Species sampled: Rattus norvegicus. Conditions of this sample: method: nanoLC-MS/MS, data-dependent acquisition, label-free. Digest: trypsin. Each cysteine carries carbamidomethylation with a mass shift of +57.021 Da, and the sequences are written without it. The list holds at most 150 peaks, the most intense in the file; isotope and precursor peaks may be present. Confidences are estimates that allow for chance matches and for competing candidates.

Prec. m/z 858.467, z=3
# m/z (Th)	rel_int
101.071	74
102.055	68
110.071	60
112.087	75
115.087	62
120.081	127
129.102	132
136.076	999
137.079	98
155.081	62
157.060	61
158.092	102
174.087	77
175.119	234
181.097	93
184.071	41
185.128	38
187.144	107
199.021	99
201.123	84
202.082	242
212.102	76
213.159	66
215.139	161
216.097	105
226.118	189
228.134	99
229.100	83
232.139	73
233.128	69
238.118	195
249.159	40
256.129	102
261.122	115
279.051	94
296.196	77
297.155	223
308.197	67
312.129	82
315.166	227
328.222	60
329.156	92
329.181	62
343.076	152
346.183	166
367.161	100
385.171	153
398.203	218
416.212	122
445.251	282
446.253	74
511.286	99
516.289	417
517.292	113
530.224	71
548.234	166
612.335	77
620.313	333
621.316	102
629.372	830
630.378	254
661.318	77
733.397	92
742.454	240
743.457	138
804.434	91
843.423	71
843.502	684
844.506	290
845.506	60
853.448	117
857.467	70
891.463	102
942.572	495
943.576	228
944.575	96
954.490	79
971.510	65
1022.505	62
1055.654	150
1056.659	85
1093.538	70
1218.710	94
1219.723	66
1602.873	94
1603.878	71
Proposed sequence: NSITLTNLNPGTEYIVTIIAVNGR
Assignment confidence: 0.99
PTMs: none | Bonds covered: 15 of 23 | Source protein: Fibronectin (Fn1, P04937) | Species: Rattus norvegicus | Measured neutral mass: 2572.379 Da | Order not fixed by the main ion series: N1-S2, L5-N9, P10-E13
Marked peaks: y(1) (175.119) | y(2) (232.139) | y(3) (346.183) | y(4) (445.251) | y(5) (516.289) | y(6) (629.372) | y(7) (742.454) | y(8) (843.502) | y(9) (942.572) | y(10) (1055.654) | y(11) (1218.710) | y(15) (1602.873) | b(2) (202.082) | b(3) (315.166) | b(4) (416.212) | b(9) (971.510) | y(1)-NH3 (158.092) | y(3)-NH3 (329.156) | b(2)-H2O (184.071) | b(3)-H2O (297.155) | b(4)-H2O (398.203) | b(5)-H2O (511.286) | b(6)-H2O (612.335) | b(9)-NH3 (954.490) | a(2) (174.087) | int(PG) (155.081) | int(IA) (185.128) | int(IT-CO) (187.144) | int(SI) (201.123) | int(NP) (212.102) | int(IV) (213.159) | int(IT) (215.139) | int(TN) (216.097) | int(NL) (228.134) | int(PGT-H2O) (238.118) | int(PGT) (256.129) | int(ITL) (328.222) | int(LTN) (329.181) | int(PGTE) (385.171) | int(PGTEY) (548.234) | int(PGTEYI) (661.318) | imm. E (102.055) | imm. R-NH3 (112.087) | imm. Y (136.076) | imm. Y M+1 (137.079) | y(4) M+1 (446.253) | y(5) M+1 (517.292) | y(6) M+1 (630.378) | y(7) M+1 (743.457) | y(8) M+1 (844.506) | y(8) M+2 (845.506) | y(9) M+1 (943.576) | y(9) M+2 (944.575) | y(10) M+1 (1056.659) | y(11) M+1 (1219.723) | y(15) M+1 (1603.878)